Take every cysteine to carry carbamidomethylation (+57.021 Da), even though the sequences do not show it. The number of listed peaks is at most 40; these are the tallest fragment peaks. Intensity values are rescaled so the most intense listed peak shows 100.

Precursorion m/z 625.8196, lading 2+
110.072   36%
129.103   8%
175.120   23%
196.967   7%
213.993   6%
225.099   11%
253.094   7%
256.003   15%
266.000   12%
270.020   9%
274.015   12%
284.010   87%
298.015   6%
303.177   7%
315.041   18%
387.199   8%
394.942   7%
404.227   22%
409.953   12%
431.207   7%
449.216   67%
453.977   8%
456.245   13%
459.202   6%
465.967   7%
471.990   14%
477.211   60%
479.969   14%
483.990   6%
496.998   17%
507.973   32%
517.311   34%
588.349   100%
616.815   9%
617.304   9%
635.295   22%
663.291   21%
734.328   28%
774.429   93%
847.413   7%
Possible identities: {"(pyro)-QLDHWALTQR": "99%"}
PTMs: cyclisation to pyroglutamate on the N-terminus; Calculated monoisotopic mass: 1249.6204 Da; Precursor mass error: +3.4 ppm; Matched intensity: 66%; Taxon: Homo sapiens; Precursor neutral mass: 1249.625 Da; Stretches of unproven order: Q1-D3
What each peak is:
m/z 110.072: imm. H
m/z 175.120: y1
m/z 225.099: DH-CO internal
m/z 253.094: DH internal
m/z 303.177: y2
m/z 387.199: y3-NH3
m/z 404.227: y3
m/z 449.216: a4
m/z 456.245: y7++
m/z 459.202: b4-H2O
m/z 477.211: b4
m/z 517.311: y4
m/z 588.349: y5
m/z 616.815: parent-H2O++
m/z 617.304: parent-NH3++
m/z 635.295: a5
m/z 663.291: b5
m/z 734.328: b6
m/z 774.429: y6
m/z 847.413: b7

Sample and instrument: The specimen is from Homo sapiens. Fragmented using HCD.